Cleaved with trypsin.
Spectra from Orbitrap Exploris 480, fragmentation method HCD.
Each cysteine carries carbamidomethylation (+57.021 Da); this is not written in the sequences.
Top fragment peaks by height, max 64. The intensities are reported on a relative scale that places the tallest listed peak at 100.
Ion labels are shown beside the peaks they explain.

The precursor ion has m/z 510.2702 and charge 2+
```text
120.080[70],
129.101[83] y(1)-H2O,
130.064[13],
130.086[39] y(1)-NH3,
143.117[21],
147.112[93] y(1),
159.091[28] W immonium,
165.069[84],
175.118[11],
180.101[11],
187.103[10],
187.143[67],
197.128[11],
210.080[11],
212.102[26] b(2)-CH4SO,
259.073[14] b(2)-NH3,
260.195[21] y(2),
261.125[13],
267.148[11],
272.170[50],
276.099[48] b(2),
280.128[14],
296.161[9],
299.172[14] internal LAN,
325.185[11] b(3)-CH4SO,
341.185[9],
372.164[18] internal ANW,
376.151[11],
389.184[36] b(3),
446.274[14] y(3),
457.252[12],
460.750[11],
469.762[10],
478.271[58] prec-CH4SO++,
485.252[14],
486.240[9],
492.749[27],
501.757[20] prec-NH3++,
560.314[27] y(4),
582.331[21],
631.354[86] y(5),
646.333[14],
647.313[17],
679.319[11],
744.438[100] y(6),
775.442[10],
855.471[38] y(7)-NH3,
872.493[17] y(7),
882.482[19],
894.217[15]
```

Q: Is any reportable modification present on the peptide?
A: Yes, this peptide has oxidation on M1.

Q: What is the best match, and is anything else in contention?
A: M(+15.99)QLANWIK (confidence 99%)